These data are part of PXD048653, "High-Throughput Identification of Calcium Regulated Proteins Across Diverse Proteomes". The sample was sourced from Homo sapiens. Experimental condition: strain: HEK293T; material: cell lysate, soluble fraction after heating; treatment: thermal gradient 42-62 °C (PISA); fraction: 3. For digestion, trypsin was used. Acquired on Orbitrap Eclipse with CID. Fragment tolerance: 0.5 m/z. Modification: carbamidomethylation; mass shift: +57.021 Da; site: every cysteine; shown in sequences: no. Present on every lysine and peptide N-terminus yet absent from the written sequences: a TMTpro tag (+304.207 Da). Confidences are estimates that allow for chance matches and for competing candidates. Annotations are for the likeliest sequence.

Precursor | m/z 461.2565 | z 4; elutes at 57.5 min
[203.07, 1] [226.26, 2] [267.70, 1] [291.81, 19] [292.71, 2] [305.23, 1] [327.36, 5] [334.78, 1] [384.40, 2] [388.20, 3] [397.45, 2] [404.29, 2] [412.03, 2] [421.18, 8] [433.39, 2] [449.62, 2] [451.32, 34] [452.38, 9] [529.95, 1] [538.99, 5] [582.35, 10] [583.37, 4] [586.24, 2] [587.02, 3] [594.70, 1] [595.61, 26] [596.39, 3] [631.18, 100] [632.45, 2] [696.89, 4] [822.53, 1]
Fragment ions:
m/z 631.18: b9^2+
m/z 451.32: y1
m/z 595.61: b8^2+
m/z 291.81: y2^2+
m/z 582.35: y2
m/z 327.36: y3^2+
m/z 538.99: b7^2+
m/z 583.37: y2 13C
m/z 586.24: b8-H2O^2+
Call: FAEHGETLAMK [very strong, 99%]
Mods: only the fixed ones
Calculated monoisotopic mass: 1841.0003 Da
Mass error: -1.8 ppm
Bonds covered: 4 of 10
Measured neutral mass: 1840.997 Da
Residues whose order the peaks leave open: F1-T7